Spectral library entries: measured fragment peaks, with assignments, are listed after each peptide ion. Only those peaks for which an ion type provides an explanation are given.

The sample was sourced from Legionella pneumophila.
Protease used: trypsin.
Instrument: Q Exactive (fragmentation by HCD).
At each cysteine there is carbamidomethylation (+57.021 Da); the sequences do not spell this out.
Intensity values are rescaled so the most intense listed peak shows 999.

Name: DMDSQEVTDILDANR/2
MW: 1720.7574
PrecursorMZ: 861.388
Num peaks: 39
101.071 82 Imm-Q
175.119 136 y1+
201.123 64 internal VT
203.066 127 internal DS
216.098 134 internal SQ
219.080 399 a2+
227.175 53 internal IL
247.075 270 b2+
258.108 82 internal QE
289.162 95 y2+
313.114 80 internal DSQ-H2O
331.125 57 internal DSQ
344.090 38 b3-H2O+
345.140 99 internal SQE
357.176 52 internal QEV
360.199 402 y3+
362.101 281 b3+
431.123 81 b4-H2O+
449.134 113 b4+
460.167 108 internal DSQE
475.226 383 y4+
559.182 69 b5-H2O+
577.192 73 b5+
588.310 412 y5+
628.317 49 y11-H2O++
688.224 64 b6-H2O+
689.204 49 b6-NH3+
701.394 344 y6+
706.235 187 b6+
805.304 53 b7+
816.421 321 y7+
917.469 999 y8+
1016.537 577 y9+
1127.570 67 y10-H2O+
1145.580 455 y10+
1256.614 59 y11-NH3+
1273.637 88 y11+
1360.670 90 y12+
1475.699 41 y13+
Confidence in the match: 0.99

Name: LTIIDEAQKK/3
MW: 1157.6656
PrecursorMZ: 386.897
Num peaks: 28
101.072 64 Imm-Q
102.056 34 Imm-E
129.103 275 y1-H2O+
130.087 89 y1-NH3+
147.113 154 y1+
187.145 999 a2+
197.129 130 b2-H2O+
199.181 561 internal II-CO
200.103 39 internal AQ
201.124 240 internal ID-CO
215.139 384 b2+
227.176 120 internal II
229.119 135 internal ID
245.077 64 internal DE
275.208 95 y2+
310.213 37 b3-H2O+
316.114 41 internal DEA
359.690 35 y6++
416.233 124 y7++
444.174 39 internal DEAQ
456.294 37 y4-H2O+
472.776 61 y8++
474.304 96 y4+
523.300 36 y9++
585.337 39 y5-H2O+
603.347 147 y5+
718.375 565 y6+
831.459 497 y7+
Confidence in the match: 0.99

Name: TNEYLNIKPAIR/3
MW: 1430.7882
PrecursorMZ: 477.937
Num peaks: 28
136.076 381 Imm-Y
157.133 950 internal AI-CO
175.119 160 y1+
185.128 445 internal AI
188.103 61 a2+
199.071 125 b2-NH3+
200.139 98 internal LN-CO
216.098 313 b2+
228.134 194 internal LN
244.093 101 internal NE
265.118 214 internal EY-CO
293.113 140 internal EY
328.113 63 b3-NH3+
341.218 68 internal LNI
391.197 82 internal YLN
406.261 210 y7++
407.156 68 internal NEY
456.293 999 y4+
462.803 327 y8++
544.335 207 y9++
584.388 435 y5+
599.851 82 y10-H2O++
608.856 138 y10++
657.365 86 y11-NH3++
697.472 207 y6+
794.488 96 y7-NH3+
811.515 342 y7+
924.599 119 y8+
Confidence in the match: 0.99

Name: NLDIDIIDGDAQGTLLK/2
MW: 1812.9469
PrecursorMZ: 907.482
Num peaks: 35
129.102 64 y1-H2O+
147.113 115 y1+
200.139 652 a2+
201.123 128 internal LD-CO
211.108 129 b2-NH3+
215.139 61 internal TL
228.134 999 b2+
229.118 125 internal LD
260.197 69 y2+
325.150 55 b3-H2O+
326.135 79 b3-NH3+
342.202 69 internal LDI
343.161 743 b3+
344.145 174 internal DID
373.281 59 y3+
428.250 57 a4+
439.218 60 b4-NH3+
456.245 182 b4+
457.229 160 internal LDID
474.329 53 y4+
531.350 149 y5+
553.262 78 b5-H2O+
554.245 101 b5-NH3+
571.272 380 b5+
659.409 68 y6+
667.331 54 b6-NH3+
684.356 184 b6+
730.445 218 y7+
902.494 393 y9+
1017.521 589 y10+
1130.605 668 y11+
1243.690 176 y12+
1358.716 363 y13+
1471.801 89 y14+
1586.829 88 y15+
Confidence in the match: 0.99

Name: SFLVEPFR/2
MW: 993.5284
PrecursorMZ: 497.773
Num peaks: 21
102.056 12 Imm-E
120.081 188 Imm-F
175.119 131 y1+
185.165 144 internal LV-CO
201.124 35 internal VE-CO
207.113 999 a2+
213.160 71 internal LV
229.119 19 internal VE
233.165 33 internal FL-CO
235.108 501 b2+
245.128 14 internal PF
261.160 23 internal FL
305.161 16 y2-NH3+
348.192 144 b3+
402.214 79 y3-NH3+
419.241 361 y3+
530.273 64 y4-H2O+
531.257 10 y4-NH3+
548.284 352 y4+
647.352 575 y5+
760.437 588 y6+
Confidence in the match: 0.99

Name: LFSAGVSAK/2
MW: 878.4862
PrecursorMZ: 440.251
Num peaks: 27
120.081 801 Imm-F
129.102 132 y1-H2O+
130.086 42 y1-NH3+
131.082 17 internal SA-CO
147.113 93 y1+
157.097 12 internal GV
159.076 21 internal SA
200.139 43 y2-H2O+
207.113 17 internal FS-CO
216.098 51 internal SAG
218.150 66 y2+
233.165 779 a2+
235.108 27 internal FS
244.129 14 internal GVS
261.160 158 b2+
287.171 60 y3-H2O+
305.182 253 y3+
315.166 51 internal SAGV
330.181 24 b3-H2O+
348.192 20 b3+
404.249 41 y4+
461.271 146 y5+
532.309 143 y6+
601.330 56 y7-H2O+
619.341 999 y7+
748.399 95 y8-H2O+
766.409 261 y8+
Confidence in the match: 0.99